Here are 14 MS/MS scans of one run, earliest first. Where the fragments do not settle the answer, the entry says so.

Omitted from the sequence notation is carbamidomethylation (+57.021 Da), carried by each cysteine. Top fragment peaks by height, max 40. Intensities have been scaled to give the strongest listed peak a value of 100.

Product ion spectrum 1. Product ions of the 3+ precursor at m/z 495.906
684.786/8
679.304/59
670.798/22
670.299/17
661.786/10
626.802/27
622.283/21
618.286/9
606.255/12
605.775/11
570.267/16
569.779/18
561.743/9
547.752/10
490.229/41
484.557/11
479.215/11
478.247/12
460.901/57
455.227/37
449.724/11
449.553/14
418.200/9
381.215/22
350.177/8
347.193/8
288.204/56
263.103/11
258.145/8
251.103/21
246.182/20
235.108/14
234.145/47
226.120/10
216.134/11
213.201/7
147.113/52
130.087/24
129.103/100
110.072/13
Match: KNSEEEREHAEK
Est. probability: 90%
PTMs: none; Bonds covered: 6 of 11; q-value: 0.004; Neutral mass: 1484.696 Da; Order not fixed by the main ion series: S3-E5, E6-H9
Marked peaks: 110.072 -> imm(H), 129.103 -> y(1)-H2O, 130.087 -> y(1)-NH3, 147.113 -> y(1), 226.120 -> b(2)-NH3, 258.145 -> y(2)-H2O, 347.193 -> y(3), 449.724 -> y(7)²⁺, 490.229 -> precursor-NH3³⁺, 561.743 -> b(9)-NH3²⁺, 605.775 -> b(10)²⁺, 622.283 -> y(10)²⁺, 661.786 -> b(11)-NH3²⁺, 670.299 -> b(11)²⁺, 670.798 -> b(11)²⁺ M+1, 679.304 -> y(11)²⁺

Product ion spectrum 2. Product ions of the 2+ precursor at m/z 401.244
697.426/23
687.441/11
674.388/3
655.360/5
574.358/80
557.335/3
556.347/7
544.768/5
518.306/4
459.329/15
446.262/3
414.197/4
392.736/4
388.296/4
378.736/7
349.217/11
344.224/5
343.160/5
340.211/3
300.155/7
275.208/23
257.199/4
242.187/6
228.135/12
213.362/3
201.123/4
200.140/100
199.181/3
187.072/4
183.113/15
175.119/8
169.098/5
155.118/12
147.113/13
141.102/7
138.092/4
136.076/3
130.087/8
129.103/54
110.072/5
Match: NIDAIKK
Est. probability: 99%
PTMs: none; Bonds covered: 6 of 6; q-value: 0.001; Protein's organism: Danio rerio; Neutral mass: 800.473 Da; Order not fixed by the main ion series: none
Marked peaks: 129.103 -> y(1)-H2O, 130.087 -> y(1)-NH3, 147.113 -> y(1), 187.072 -> int. DA, 200.140 -> a(2), 228.135 -> b(2), 242.187 -> int. IK, 257.199 -> y(2)-H2O, 275.208 -> y(2), 300.155 -> int. IDA, 343.160 -> b(3), 344.224 -> y(6)²⁺, 388.296 -> y(3), 392.736 -> precursor-NH3²⁺, 414.197 -> b(4), 459.329 -> y(4), 556.347 -> y(5)-H2O, 557.335 -> y(5)-NH3, 574.358 -> y(5), 687.441 -> y(6)

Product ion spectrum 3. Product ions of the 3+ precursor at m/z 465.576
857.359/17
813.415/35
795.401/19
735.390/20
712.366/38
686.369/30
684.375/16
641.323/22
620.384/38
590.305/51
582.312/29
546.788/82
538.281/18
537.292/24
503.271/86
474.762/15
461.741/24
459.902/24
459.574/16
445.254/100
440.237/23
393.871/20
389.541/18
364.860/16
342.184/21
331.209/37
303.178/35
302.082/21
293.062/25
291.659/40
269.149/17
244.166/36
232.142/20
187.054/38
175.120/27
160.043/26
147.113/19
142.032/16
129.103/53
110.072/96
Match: IDRPTETHNVGR
Est. probability: 99%
PTMs: none; Bonds covered: 8 of 11; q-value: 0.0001; Protein's organism: Danio rerio; Neutral mass: 1393.706 Da; Order not fixed by the main ion series: R3-E6
Marked peaks: 110.072 -> imm(H), 175.120 -> y(1), 232.142 -> y(2), 291.659 -> y(5)²⁺, 331.209 -> y(3), 342.184 -> y(6)²⁺, 389.541 -> y(10)³⁺, 445.254 -> y(4), 459.574 -> precursor-H2O³⁺, 459.902 -> precursor-NH3³⁺, 582.312 -> y(5), 641.323 -> y(11)²⁺, 684.375 -> a(6), 712.366 -> b(6), 795.401 -> b(7)-H2O, 813.415 -> b(7)

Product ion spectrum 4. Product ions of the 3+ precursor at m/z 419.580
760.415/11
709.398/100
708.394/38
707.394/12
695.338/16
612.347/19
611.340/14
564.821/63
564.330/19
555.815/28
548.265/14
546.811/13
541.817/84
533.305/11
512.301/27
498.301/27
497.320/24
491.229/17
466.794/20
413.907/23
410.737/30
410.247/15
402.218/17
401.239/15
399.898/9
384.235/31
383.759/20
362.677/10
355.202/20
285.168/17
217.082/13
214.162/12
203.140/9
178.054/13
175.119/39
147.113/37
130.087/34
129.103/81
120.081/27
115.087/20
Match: RQVLLRPCSK
Est. probability: 99%
PTMs: only the fixed ones; Bonds covered: 6 of 9; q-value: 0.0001; Protein's organism: Danio rerio; Neutral mass: 1255.718 Da; Order not fixed by the main ion series: R1-Q2, L5-R6, P7-C8
Marked peaks: 129.103 -> y(1)-H2O, 130.087 -> y(1)-NH3, 147.113 -> y(1), 285.168 -> b(2), 383.759 -> b(6)²⁺, 384.235 -> b(3), 413.907 -> precursor-NH3³⁺, 491.229 -> y(4), 497.320 -> b(4), 512.301 -> b(8)²⁺, 541.817 -> y(9)-H2O²⁺, 546.811 -> b(9)-H2O²⁺, 555.815 -> b(9)²⁺, 760.415 -> y(6)

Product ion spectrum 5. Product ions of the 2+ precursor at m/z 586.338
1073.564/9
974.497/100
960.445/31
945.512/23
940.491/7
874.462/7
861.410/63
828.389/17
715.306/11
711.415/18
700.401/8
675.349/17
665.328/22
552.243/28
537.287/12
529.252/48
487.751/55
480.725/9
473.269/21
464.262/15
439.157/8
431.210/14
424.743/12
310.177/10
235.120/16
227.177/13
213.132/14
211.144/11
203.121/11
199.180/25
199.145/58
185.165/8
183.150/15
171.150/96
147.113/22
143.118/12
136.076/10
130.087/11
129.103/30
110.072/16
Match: LLATNAALEQK
Est. probability: 90%
PTMs: none; Bonds covered: 3 of 10; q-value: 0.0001; Protein's organism: Danio rerio; Neutral mass: 1170.661 Da; Order not fixed by the main ion series: T4-Q10
Marked peaks: 129.103 -> y(1)-H2O, 130.087 -> y(1)-NH3, 147.113 -> y(1), 199.180 -> a(2), 227.177 -> b(2), 874.462 -> y(8), 945.512 -> y(9)

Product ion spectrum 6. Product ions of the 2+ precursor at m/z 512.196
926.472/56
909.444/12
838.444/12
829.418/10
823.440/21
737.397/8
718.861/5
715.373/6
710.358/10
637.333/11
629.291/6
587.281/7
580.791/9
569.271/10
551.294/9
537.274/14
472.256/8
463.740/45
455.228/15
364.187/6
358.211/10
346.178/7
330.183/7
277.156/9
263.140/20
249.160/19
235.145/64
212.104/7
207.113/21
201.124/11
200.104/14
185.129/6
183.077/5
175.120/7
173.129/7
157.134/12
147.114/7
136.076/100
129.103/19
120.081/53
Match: SCM(+15.99)FCFR
Est. probability: 90%
PTMs: oxidation on M3; Bonds covered: 2 of 6; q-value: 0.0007; Neutral mass: 1022.377 Da; Order not fixed by the main ion series: S1-M3, F4-F6
Marked peaks: 120.081 -> imm(F), 175.120 -> y(1), 629.291 -> y(4)

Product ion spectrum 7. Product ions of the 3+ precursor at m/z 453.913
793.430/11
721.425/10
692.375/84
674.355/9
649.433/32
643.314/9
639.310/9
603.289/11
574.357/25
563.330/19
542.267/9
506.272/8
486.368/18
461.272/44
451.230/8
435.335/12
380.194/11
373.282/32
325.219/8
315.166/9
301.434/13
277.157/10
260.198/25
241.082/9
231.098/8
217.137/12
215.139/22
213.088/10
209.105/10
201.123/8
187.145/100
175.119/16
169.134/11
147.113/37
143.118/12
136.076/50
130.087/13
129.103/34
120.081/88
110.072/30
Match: LEHASTFLSNLK
Est. probability: 99%
PTMs: none; Bonds covered: 7 of 11; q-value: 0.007; Neutral mass: 1358.717 Da; Order not fixed by the main ion series: L1-H3, S5-T6, S9-N10
Marked peaks: 110.072 -> imm(H), 120.081 -> imm(F), 129.103 -> y(1)-H2O, 130.087 -> y(1)-NH3, 147.113 -> y(1), 215.139 -> a(2), 260.198 -> y(2), 315.166 -> int. LSN, 380.194 -> b(3), 451.230 -> b(4), 461.272 -> y(4), 574.357 -> y(5), 639.310 -> b(6), 721.425 -> y(6)

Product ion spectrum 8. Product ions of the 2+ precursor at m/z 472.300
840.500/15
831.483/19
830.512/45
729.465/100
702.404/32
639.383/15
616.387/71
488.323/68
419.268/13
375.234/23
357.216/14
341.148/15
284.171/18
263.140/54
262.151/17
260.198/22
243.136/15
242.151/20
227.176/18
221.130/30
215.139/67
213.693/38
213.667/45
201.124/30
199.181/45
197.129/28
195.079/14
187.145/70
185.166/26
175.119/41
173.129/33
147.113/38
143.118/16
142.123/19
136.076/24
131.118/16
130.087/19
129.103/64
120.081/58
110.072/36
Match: LTLQLISR
Est. probability: 99%
PTMs: none; Bonds covered: 7 of 7; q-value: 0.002; Protein's organism: Danio rerio; Neutral mass: 942.585 Da; Order not fixed by the main ion series: none
Marked peaks: 175.119 -> y(1), 187.145 -> a(2), 197.129 -> b(2)-H2O, 215.139 -> b(2), 262.151 -> y(2), 375.234 -> y(3), 488.323 -> y(4), 616.387 -> y(5), 729.465 -> y(6), 830.512 -> y(7)

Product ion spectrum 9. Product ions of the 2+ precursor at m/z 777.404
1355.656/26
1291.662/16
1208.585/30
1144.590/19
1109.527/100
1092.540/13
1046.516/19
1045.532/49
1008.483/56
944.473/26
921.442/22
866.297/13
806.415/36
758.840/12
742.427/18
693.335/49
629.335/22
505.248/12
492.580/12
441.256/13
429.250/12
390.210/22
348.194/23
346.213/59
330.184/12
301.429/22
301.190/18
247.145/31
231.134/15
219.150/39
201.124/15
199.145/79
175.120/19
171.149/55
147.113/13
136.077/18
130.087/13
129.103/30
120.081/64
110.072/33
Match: VVFVTSDIGM(+15.99)VSQR
Est. probability: 99%
PTMs: oxidation on M10; Bonds covered: 9 of 13; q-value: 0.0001; Protein's organism: Danio rerio; Neutral mass: 1552.793 Da; Order not fixed by the main ion series: G9-V11, S12-Q13
Marked peaks: 120.081 -> imm(F), 171.149 -> a(2), 175.120 -> y(1), 199.145 -> b(2), 201.124 -> int. VT, 219.150 -> int. VF-CO, 247.145 -> int. VF, 330.184 -> int. FVT-H2O, 346.213 -> b(3), 348.194 -> int. FVT, 390.210 -> y(3), 629.335 -> y(6)-CH4SO, 693.335 -> y(6), 806.415 -> y(7), 921.442 -> y(8), 1008.483 -> y(9), 1045.532 -> y(10)-CH4SO, 1109.527 -> y(10), 1144.590 -> y(11)-CH4SO, 1208.585 -> y(11), 1291.662 -> y(12)-CH4SO, 1355.656 -> y(12)

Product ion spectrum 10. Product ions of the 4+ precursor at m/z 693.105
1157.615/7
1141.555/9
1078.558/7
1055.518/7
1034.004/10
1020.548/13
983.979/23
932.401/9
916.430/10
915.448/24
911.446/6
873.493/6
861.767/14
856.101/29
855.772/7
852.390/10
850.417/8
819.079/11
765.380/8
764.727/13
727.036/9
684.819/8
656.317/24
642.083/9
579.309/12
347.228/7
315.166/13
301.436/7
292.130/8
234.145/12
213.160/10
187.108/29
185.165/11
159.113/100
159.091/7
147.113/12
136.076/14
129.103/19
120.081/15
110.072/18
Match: SVQYLLVHGTADDNVHFQQAAQISK
Est. probability: 99%
PTMs: none; Bonds covered: 12 of 24; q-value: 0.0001; Neutral mass: 2768.391 Da; Order not fixed by the main ion series: S1-V2, L6-V7, G9-V15, Q18-Q22
Marked peaks: 110.072 -> imm(H), 120.081 -> imm(F), 129.103 -> y(1)-H2O, 136.076 -> imm(Y), 147.113 -> y(1), 159.113 -> a(2), 185.165 -> int. LV-CO, 187.108 -> b(2), 213.160 -> int. LV, 234.145 -> y(2), 292.130 -> int. QY, 315.166 -> b(3), 347.228 -> y(3), 579.309 -> y(10)²⁺, 656.317 -> y(18)³⁺, 727.036 -> y(20)³⁺, 764.727 -> y(21)³⁺, 819.079 -> y(22)³⁺, 861.767 -> y(23)³⁺, 873.493 -> y(8), 915.448 -> y(17)²⁺, 983.979 -> y(18)²⁺, 1020.548 -> y(9), 1157.615 -> y(10)

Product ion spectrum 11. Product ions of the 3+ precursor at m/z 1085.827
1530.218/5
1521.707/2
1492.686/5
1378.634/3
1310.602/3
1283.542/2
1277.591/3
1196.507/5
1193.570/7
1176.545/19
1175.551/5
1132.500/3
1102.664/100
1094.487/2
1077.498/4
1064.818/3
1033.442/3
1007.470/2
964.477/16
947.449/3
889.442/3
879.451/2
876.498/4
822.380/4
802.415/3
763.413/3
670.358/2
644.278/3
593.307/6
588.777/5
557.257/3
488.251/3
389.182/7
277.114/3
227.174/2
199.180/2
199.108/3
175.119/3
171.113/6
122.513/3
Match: FTGHNSPLYQGSKDEGDLIYFNTDYAM(+15.99)R
Est. probability: 60%
Neutral mass: 3254.459 Da
Marked peaks: 175.119 -> y(1), 644.278 -> b(6), 822.380 -> b(15)-H2O²⁺, 1033.442 -> y(8), 1176.545 -> b(21)-H2O²⁺, 1196.507 -> y(9)

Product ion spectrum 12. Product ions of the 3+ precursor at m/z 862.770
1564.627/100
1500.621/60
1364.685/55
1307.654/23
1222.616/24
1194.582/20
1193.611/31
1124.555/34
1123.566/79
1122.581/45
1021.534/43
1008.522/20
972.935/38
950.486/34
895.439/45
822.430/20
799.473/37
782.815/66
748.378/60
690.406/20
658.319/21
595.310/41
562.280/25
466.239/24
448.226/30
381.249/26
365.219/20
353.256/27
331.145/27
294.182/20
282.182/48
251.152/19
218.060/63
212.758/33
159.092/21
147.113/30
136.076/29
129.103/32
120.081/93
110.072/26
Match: LHGGTPANFLDVGGGATAQQVTEAFK
Est. probability: 99%
PTMs: none; Bonds covered: 17 of 25; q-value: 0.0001; Protein's organism: Danio rerio; Neutral mass: 2585.288 Da; Order not fixed by the main ion series: L1-H2, G3-T5, P6-N8, Q20-V21, T22-E23
Marked peaks: 110.072 -> imm(H), 120.081 -> imm(F), 129.103 -> y(1)-H2O, 147.113 -> y(1), 251.152 -> b(2), 294.182 -> y(2), 365.219 -> y(3), 448.226 -> b(9)²⁺, 466.239 -> b(5), 562.280 -> b(11)²⁺, 595.310 -> y(5), 658.319 -> int. PANFLD, 748.378 -> b(8), 822.430 -> y(7), 895.439 -> b(9), 950.486 -> y(8), 1008.522 -> b(10), 1021.534 -> y(9), 1122.581 -> y(10), 1123.566 -> b(11), 1193.611 -> y(11), 1222.616 -> b(12), 1307.654 -> y(13), 1364.685 -> y(14)

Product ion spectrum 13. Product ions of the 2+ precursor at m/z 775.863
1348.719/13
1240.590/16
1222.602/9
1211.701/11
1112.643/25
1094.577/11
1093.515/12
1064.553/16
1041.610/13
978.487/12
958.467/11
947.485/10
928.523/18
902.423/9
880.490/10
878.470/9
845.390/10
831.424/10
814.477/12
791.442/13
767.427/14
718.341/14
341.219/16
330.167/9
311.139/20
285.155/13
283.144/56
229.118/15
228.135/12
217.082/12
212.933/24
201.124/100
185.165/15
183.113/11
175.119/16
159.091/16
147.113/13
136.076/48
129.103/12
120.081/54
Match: YFFDFLDEQAQK
Est. probability: 99%
PTMs: none; Bonds covered: 6 of 11; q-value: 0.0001; Protein's organism: Danio rerio; Neutral mass: 1549.711 Da; Order not fixed by the main ion series: Y1-F2, D7-Q11
Marked peaks: 120.081 -> imm(F), 129.103 -> y(1)-H2O, 136.076 -> imm(Y), 147.113 -> y(1), 283.144 -> a(2), 311.139 -> b(2), 718.341 -> y(6), 831.424 -> y(7), 978.487 -> y(8), 1093.515 -> y(9), 1240.590 -> y(10)
Another precursor seems to contribute: IVQVALNGLENILR (2+, m/z 776.47): 175.119 -> y(1), 341.219 -> b(3), 814.477 -> y(7), 928.523 -> y(8), 1041.610 -> y(9), 1112.643 -> y(10), 1211.701 -> y(11)

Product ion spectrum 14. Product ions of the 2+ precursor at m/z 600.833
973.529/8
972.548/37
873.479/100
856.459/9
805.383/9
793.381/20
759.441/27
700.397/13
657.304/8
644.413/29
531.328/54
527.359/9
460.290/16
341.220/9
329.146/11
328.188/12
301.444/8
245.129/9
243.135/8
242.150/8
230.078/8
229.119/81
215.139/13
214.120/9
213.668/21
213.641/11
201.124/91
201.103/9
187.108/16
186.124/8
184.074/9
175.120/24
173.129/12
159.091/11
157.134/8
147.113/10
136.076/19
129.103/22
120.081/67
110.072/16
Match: DLVNDIATALR
Est. probability: 99%
PTMs: none; Bonds covered: 7 of 10; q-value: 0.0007; Protein's organism: Danio rerio; Neutral mass: 1199.651 Da; Order not fixed by the main ion series: D1-L2, T8-L10
Marked peaks: 175.120 -> y(1), 186.124 -> int. VN-CO, 201.124 -> a(2), 214.120 -> int. VN, 229.119 -> b(2), 230.078 -> int. ND, 328.188 -> b(3), 329.146 -> int. VND, 460.290 -> y(4), 531.328 -> y(5), 644.413 -> y(6), 759.441 -> y(7), 856.459 -> y(8)-NH3, 873.479 -> y(8), 972.548 -> y(9)

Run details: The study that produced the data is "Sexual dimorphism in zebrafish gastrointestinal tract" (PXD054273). Source organism: Danio rerio. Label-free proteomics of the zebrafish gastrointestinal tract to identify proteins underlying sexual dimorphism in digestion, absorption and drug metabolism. Experimental condition: material: gastrointestinal tract. The protein sample was treated with trypsin for digestion. Recorded with HCD fragmentation (instrument: Q Exactive HF).